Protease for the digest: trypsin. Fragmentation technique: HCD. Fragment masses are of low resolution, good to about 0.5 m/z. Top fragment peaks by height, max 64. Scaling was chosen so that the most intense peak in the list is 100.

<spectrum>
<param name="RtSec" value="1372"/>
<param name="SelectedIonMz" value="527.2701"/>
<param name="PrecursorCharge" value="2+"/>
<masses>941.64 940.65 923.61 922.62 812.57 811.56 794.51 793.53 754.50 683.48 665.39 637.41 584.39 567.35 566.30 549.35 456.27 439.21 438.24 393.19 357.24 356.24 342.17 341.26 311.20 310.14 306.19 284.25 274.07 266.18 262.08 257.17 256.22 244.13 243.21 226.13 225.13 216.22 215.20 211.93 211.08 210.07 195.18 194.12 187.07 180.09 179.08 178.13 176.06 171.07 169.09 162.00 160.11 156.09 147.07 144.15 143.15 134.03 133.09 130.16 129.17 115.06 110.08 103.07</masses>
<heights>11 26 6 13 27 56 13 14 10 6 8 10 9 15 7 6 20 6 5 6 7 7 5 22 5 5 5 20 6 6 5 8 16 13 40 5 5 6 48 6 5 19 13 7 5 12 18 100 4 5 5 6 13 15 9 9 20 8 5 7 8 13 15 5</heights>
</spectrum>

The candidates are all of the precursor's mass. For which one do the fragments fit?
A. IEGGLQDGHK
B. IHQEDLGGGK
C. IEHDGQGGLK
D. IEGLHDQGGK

The answer is A.

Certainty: 0.99
Ions assigned: 147.07 y1 | 284.25 y2 | 341.26 y3 | 456.27 y4 | 584.39 y5 | 754.50 y7 | 811.56 y8 | 940.65 y9 | 243.21 b2 | 357.24 b4 | 129.17 y1-H2O | 266.18 y2-H2O | 438.24 y4-H2O | 439.21 y4-NH3 | 566.30 y5-H2O | 567.35 y5-NH3 | 793.53 y8-H2O | 225.13 b2-H2O | 215.20 a2 | 110.08 immonium H | 812.57 y8 M+1 | 941.64 y9 M+1